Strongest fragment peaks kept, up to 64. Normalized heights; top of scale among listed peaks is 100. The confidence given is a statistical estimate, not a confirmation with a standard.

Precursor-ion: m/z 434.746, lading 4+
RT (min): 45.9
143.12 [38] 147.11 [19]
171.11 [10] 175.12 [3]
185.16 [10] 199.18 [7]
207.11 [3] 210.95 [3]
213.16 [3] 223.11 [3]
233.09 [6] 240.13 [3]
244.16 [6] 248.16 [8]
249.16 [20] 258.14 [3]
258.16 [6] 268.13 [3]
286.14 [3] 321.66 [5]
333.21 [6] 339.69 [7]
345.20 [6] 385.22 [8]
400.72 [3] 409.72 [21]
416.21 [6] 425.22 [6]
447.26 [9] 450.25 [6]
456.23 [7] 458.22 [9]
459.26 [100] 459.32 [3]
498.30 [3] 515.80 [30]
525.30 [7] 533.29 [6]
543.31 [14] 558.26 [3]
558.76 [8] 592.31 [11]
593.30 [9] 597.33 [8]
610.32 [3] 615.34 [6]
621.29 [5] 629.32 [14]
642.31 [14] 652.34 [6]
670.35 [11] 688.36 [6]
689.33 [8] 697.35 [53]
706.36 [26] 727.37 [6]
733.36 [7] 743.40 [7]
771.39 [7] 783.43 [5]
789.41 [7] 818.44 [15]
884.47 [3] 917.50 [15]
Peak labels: 147.11 y1 +K, 248.16 y2 +T, 533.29 y5 +PST, 345.20 y6²⁺ +R, 818.44 y7 +E, 409.72 y7²⁺, 917.50 y8 +V, 459.26 y8²⁺, 515.80 y9²⁺ +I, 597.33 y10²⁺ +Y, 543.31 b5, 258.14 y5-H2O²⁺, 400.72 y7-H2O²⁺, 450.25 y8-H2O²⁺, 525.30 b5-H2O, 688.36 b6-H2O, 268.13 int. PST-H2O, 286.14 int. PST, 385.22 int. VER, 447.26 int. AYIV
Candidate peptides: {"LKETAYIVERPSTTK": 0.99}
PTMs: none
Formula: C77H130N20O25
Calculated monoisotopic mass: 1734.9516 Da
Explained intensity: 42%
Bond coverage: 8 of 14
Measured neutral mass: 1734.955 Da

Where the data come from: Sample: Rattus norvegicus. Conditions of this sample: material: beta cell line (insulinoma cells); extract: anti-FLAG co-immunoprecipitate, on-bead tryptic digest. Cleavage enzyme: trypsin. MS2 spectra: HCD, acquired on Q Exactive.